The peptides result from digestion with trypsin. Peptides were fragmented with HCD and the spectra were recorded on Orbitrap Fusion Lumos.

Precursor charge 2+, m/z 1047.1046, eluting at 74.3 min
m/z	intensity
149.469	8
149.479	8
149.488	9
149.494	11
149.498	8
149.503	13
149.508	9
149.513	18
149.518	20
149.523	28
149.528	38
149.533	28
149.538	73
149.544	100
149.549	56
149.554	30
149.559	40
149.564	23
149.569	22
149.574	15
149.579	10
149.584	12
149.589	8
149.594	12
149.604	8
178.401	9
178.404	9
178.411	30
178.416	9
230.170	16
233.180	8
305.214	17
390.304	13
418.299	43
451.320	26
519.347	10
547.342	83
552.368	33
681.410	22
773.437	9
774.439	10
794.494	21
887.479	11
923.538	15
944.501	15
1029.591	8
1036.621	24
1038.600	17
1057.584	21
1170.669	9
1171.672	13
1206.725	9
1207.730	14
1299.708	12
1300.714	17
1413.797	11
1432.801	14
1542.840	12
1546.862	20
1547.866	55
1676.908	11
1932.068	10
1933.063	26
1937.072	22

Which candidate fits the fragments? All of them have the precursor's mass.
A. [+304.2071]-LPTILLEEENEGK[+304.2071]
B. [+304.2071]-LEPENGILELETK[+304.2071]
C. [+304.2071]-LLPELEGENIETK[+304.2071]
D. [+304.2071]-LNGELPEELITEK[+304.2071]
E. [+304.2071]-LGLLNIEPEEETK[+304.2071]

B, sequence [+304.2071]-LEPENGILELETK[+304.2071].

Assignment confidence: 0.99
Fragment ions: 305.214: cleaved tag, 390.304: a1, 418.299: b1, 451.320: y1, 519.347: a2, 547.342: b2, 552.368: y2, 681.410: y3, 773.437: b4, 794.494: y4, 887.479: b5, 923.538: y5, 944.501: b6, 1029.591: a7, 1036.621: y6, 1057.584: b7, 1170.669: b8, 1171.672: b8 13C, 1206.725: y8, 1207.730: y8 13C, 1299.708: b9, 1300.714: b9 13C, 1546.862: y11